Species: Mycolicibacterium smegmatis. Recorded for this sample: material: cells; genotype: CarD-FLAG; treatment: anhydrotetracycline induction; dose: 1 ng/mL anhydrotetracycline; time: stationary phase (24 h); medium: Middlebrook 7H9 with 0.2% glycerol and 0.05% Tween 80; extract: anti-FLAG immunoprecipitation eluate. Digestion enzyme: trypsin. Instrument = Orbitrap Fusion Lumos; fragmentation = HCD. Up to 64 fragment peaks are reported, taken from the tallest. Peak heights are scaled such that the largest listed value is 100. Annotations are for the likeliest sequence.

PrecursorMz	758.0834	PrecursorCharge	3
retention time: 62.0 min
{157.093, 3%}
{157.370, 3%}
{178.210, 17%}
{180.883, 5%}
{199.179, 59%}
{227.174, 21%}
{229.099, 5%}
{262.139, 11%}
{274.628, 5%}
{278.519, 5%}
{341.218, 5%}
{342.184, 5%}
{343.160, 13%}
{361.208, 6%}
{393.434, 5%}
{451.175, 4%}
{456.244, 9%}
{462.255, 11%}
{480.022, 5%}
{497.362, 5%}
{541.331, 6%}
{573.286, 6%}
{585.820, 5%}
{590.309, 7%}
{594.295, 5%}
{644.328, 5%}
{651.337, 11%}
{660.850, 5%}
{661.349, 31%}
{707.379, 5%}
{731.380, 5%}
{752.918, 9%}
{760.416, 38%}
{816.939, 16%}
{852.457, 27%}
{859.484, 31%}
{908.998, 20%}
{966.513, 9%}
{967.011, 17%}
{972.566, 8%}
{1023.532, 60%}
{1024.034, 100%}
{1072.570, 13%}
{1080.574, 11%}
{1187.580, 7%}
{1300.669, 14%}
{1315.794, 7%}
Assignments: a2 = 199.179 | b2 = 227.174 | internal PM = 229.099 | y2 = 262.139 | b3 = 341.218 | internal PMI = 342.184 | internal IND = 343.160 | y3 = 361.208 | b4 = 456.244 | y4 = 462.255 | y5-17 = 573.286 | y5 = 590.309 | y6-17 = 644.328 | y6 = 661.349 | b12^2 = 707.379 | y7 = 760.416 | y14^2 = 816.939 | y15^2 = 852.457 | y8 = 859.484 | y16^2 = 908.998 | y17^2 = 966.513 | y17^2 iso1 = 967.011 | y9 = 972.566 | y18^2 = 1023.532 | y18^2 iso1 = 1024.034 | b9 = 1072.570 | b11 = 1300.669
Possible identities:
  IINDLAERFPMIVVAQTVDK (confidence 0.99)
Molecular formula: C102H170N26O30S
Monoisotopic mass: 2271.2297 Da
Precursor error: -0.6 ppm
Explained intensity: 81%
Cleavages seen: 14 of 19
Measured neutral mass: 2271.228 Da
Stretches of unproven order: E7-F9, P10-M11, D19-K20